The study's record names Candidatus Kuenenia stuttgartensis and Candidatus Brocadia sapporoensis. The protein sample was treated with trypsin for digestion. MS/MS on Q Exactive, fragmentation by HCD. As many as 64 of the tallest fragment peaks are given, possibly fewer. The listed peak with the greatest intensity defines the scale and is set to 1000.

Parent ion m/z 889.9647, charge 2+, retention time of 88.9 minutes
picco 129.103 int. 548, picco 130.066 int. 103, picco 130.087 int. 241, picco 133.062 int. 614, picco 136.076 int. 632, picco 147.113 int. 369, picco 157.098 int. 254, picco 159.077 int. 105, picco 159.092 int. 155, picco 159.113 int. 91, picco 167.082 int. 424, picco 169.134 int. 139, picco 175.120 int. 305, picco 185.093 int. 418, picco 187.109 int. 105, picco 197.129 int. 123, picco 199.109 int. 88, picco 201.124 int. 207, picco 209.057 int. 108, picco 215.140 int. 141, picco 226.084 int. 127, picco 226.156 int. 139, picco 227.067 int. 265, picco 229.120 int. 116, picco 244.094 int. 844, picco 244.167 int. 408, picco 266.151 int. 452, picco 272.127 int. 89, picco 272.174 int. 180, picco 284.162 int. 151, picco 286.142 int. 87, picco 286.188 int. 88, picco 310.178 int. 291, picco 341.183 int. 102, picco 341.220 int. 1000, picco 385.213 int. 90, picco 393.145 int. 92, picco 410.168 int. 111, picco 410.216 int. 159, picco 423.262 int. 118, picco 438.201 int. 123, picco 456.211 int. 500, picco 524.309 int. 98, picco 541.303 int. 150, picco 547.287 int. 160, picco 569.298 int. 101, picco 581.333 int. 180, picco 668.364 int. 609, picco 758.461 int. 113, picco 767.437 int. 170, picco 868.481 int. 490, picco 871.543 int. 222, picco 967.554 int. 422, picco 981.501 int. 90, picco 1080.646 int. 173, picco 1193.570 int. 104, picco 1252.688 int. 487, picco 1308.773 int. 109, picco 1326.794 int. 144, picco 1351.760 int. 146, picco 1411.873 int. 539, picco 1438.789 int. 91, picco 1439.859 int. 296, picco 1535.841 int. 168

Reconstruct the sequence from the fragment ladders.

The neutral mass calculated from the precursor m/z 889.9647 and charge 2+ is 1777.915 Da.

Reading from the C-terminal end, the y series starts at water plus a proton (19.018):
y1 147.113: +128.095 = K
y2 310.178: +163.065 = Y
y3 423.262: +113.084 = L/I
y4 524.309: +101.047 = T
y5 581.333: +57.024 = G
y6 668.364: +87.031 = S
y7 767.437: +99.073 = V
y8 868.481: +101.044 = T
y9 967.554: +99.073 = V
y10 1080.646: +113.092 = L/I
y12 1252.688: +172.042 = maybe D + G; order not shown
y13 1351.760: +99.072 = V
y14 1438.789: +87.029 = S
y15 1535.841: +97.052 = P
From the final y ion to the whole peptide (MH+): 243.08 = maybe D + Q, or E + N, or G + W; order not shown

The steps fix <gap 243.08>PSV<gap 172.042>LVTVSGTLYK, where a mass stands for residues that they leave open. Leu and Ile weigh the same, so both are written L.

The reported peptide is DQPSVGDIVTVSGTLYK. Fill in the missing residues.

DQ weighs 243.086, for the gap of 243.08.
GD weighs 172.048, for the gap of 172.042.
The peptide's calculated mass is 1777.910 Da.

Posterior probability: 0.99
What each peak is: 147.11 (y1) | 310.18 (y2) | 423.26 (y3) | 524.31 (y4) | 581.33 (y5) | 668.36 (y6) | 767.44 (y7) | 868.48 (y8) | 967.55 (y9) | 1080.65 (y10) | 1252.69 (y12) | 1351.76 (y13) | 1438.79 (y14) | 1535.84 (y15) | 244.09 (b2) | 129.10 (y1-H2O) | 130.09 (y1-NH3) | 226.08 (b2-H2O) | 227.07 (b2-NH3) | 410.17 (b4-H2O) | 266.15 (internal PSV-H2O) | 272.13 (internal VGD) | 284.16 (internal PSV) | 286.14 (internal GDI) | 341.18 (internal PSVG) | 385.21 (internal VGDI) | 456.21 (internal PSVGD) | 569.30 (internal PSVGDI) | 136.08 (immonium Y)